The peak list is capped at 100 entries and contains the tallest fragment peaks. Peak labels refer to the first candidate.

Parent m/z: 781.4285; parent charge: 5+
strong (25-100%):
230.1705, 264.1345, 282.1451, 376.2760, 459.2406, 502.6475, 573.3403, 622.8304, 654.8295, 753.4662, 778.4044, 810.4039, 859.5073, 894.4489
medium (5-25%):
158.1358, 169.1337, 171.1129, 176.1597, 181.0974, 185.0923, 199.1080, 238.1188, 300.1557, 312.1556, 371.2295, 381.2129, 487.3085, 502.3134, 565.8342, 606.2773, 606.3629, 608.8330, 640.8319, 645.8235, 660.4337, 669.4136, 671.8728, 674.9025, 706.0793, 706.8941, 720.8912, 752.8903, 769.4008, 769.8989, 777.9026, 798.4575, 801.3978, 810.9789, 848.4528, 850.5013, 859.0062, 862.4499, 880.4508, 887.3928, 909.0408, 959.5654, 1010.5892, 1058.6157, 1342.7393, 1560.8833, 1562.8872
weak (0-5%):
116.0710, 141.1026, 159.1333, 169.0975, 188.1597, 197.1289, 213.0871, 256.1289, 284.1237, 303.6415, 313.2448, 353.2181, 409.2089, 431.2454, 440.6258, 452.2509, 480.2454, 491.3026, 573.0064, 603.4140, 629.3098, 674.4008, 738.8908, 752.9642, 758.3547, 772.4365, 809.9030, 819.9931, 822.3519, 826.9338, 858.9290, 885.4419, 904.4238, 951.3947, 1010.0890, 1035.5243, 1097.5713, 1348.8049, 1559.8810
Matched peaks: 141.1026 (PA-CO internal); 169.0975 (PA internal); 169.1337 (PV-CO internal); 171.1129 (PT-CO internal); 181.0974 (PT-H2O internal); 185.0923 (DP-CO internal); 197.1289 (PV internal); 199.1080 (PT internal); 213.0871 (DP internal); 230.1705 (intact tag); 282.1451 (PTT-H2O internal); 284.1237 (DPA internal); 300.1557 (PTT internal); 312.1556 (PVD internal); 376.2760 (y1); 409.2089 (PVDP internal); 431.2454 (a3); 440.6258 (y5³⁺); 459.2406 (b3); 480.2454 (PVDPA internal); 487.3085 (EK[TMT6plex] internal); 491.3026 (y2); 502.6475 (y7³⁺); 573.3403 (y9³⁺); 603.4140 (y4²⁺); 606.2773 (b4); 606.3629 (y10³⁺); 629.3098 (b5-CH4SO); 645.8235 (b8-H2O²⁺); 654.8295 (b8²⁺); 660.4337 (y5²⁺); 669.4136 (K[TMT6plex]PVD internal); 706.0793 (y13³⁺); 752.8903 (b10²⁺); 753.4662 (y7²⁺); 758.3547 (b6-CH4SO); 801.3978 (b11-H2O²⁺); 810.4039 (b11²⁺); 810.9789 (y8²⁺); 822.3519 (b6); 850.5013 (y9-H2O²⁺); 858.9290 (b12²⁺); 859.5073 (y9²⁺); 885.4419 (b13-H2O²⁺); 887.3928 (b7-CH4SO); 894.4489 (b13²⁺); 909.0408 (y10²⁺); 951.3947 (b7); 959.5654 (y11²⁺); 1010.0890 (y12²⁺); 1010.5892 (y12²⁺ iso1); 1058.6157 (y13²⁺)
Leading candidate: [TMT6plex]-GGDM[Oxidation]SEEK[TMT6plex]PVDPAPTTVPDGENK[TMT6plex]K[TMT6plex]DK[TMT6plex]
Assignment confidence: 99%
Other candidates: -
Mods: a TMT 6/10/11-plex tag on the N-terminus, oxidation on M4, a TMT 6/10/11-plex tag on K8, a TMT 6/10/11-plex tag on K23, a TMT 6/10/11-plex tag on K24 and a TMT 6/10/11-plex tag on K26 | Formula: C154[13C]20H285N36[15N]5O56S | Theoretical neutral mass: 3902.0957 Da | Precursor error: +2.7 ppm | Bond coverage: 19 of 25 | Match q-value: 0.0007 | Organism: Mus musculus | Measured neutral mass: 3902.106 Da | Order not fixed by the main ion series: G1-D3, S5-E6, P9-V10, G20-E21

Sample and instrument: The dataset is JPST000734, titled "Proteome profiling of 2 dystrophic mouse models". Origin (species): Mus musculus. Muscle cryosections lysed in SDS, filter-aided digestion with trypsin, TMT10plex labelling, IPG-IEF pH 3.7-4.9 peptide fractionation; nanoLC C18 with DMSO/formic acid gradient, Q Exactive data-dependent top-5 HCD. Experimental condition: strain: C57BL/6 background; material: tibialis anterior muscle; health: mixed: healthy and Duchenne muscular dystrophy models; time: 80 weeks of age; multiplexed genotypes: wild type, mdx, mdx52 (3 mice each); fraction: IEF fraction 41. The digestion used trypsin. Instrument and fragmentation method: Q Exactive, HCD.